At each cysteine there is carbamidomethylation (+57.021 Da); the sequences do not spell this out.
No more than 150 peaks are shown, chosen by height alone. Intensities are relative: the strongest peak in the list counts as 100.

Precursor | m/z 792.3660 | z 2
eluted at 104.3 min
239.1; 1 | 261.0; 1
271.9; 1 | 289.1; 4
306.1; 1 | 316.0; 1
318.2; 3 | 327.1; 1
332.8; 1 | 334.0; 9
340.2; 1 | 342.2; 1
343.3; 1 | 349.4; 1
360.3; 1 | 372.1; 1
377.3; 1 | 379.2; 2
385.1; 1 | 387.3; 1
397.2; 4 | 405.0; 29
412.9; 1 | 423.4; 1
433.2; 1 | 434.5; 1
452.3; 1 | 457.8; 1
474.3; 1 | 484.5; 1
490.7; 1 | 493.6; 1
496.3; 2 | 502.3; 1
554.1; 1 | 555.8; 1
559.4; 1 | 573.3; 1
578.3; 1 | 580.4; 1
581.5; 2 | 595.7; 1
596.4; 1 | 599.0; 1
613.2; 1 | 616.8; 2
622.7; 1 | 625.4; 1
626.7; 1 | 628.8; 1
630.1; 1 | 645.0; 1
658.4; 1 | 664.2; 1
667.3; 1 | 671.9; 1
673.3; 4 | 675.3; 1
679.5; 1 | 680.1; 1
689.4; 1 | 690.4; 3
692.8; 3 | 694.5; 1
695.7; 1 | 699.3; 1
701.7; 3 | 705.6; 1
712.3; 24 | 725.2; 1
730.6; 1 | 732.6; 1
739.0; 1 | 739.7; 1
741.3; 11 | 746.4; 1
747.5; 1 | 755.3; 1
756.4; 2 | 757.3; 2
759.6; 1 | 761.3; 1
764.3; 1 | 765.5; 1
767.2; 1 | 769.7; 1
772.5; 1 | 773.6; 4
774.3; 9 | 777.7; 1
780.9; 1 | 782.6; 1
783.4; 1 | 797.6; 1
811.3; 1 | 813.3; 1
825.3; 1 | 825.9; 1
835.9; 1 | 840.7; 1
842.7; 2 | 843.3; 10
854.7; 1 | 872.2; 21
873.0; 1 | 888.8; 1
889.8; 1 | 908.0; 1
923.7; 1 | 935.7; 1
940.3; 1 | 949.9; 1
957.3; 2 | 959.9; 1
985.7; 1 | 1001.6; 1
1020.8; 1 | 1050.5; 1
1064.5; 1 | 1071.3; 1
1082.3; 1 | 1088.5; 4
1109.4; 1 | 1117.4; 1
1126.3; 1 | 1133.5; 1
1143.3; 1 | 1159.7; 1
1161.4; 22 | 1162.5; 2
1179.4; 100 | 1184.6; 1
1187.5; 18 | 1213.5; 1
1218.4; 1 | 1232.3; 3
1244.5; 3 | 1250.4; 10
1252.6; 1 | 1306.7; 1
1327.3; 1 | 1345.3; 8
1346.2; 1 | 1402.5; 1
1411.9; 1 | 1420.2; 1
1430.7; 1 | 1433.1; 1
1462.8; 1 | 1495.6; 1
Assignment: DAFAPPLMNMVGTGY
Conf.: 0.99
Calculated mass: 1582.7160 Da; Precursor error: +0.9 ppm; Matched intensity: 72%; Bond coverage: 8 of 14; Observed mass: 1582.717 Da; Termini: one end was not made by the enzyme
Assignments:
b3: 334.0
y4: 397.2
b4: 405.0
y5: 496.3
b7: 712.3
y7: 741.3
b8: 843.3
y8: 872.2
y8 iso1: 873.0
b10: 1088.5
y11-H2O: 1161.4
y11-H2O iso1: 1162.5
y11: 1179.4
b11: 1187.5
b12: 1244.5
y12: 1250.4
b13: 1345.3
b13 iso1: 1346.2

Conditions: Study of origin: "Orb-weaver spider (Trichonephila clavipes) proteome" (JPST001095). organism=Trichonephila clavipes. Experimental condition: material: dragline silk. Digest: trypsin. The experiment used LTQ Orbitrap as its mass spectrometer. Fragment tolerance: 0.5 m/z.